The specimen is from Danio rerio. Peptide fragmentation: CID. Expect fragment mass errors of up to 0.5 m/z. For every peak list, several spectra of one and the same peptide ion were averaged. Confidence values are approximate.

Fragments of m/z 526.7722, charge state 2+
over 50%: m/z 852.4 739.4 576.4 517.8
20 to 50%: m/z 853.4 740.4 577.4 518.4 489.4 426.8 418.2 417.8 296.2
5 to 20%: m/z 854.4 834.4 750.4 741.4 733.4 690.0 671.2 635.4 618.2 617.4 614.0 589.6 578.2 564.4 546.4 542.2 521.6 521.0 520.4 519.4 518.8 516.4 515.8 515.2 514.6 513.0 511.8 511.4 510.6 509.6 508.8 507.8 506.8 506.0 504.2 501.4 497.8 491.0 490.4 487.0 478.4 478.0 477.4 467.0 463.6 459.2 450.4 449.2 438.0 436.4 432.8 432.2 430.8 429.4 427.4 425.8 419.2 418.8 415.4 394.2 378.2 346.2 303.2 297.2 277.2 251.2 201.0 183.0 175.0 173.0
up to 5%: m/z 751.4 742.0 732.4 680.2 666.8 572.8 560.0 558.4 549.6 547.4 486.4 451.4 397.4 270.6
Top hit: VTIYSADGAR - firm, 99%
PTMs: none | Molecular formula: C45H73N13O16 | Theoretical neutral mass: 1051.5298 Da | Share of listed intensity explained: 53% | Backbone bonds with an ion: 7 of 9 | Source protein: Calcium uniporter protein, mitochondrial (mcu, Q08BI9) | Position in protein: 149-158 | Protein's organism: Danio rerio | Order not fixed by the main ion series: V1-T2, G8-A9
Fragment matches: 739.4 -> y7, 576.4 -> y6, 517.8 -> precursor-H2O²⁺, 852.4 -> y8, 740.4 -> y7 M+1, 489.4 -> y5, 296.2 -> b3-H2O, 418.2 -> y4, 853.4 -> y8 M+1, 426.8 -> y8²⁺, 577.4 -> y6 M+1, 303.2 -> y3, 477.4 -> b4 or y9²⁺, 449.2 -> a4, 201.0 -> b2, 490.4 -> y5 M+1, 546.4 -> b5-H2O, 750.4 -> b7, 564.4 -> b5, 617.4 -> b6-H2O, 459.2 -> b4-H2O, 635.4 -> b6, 834.4 -> y8-H2O, 175.0 -> y1, 732.4 -> b7-H2O, 751.4 -> b7 M+1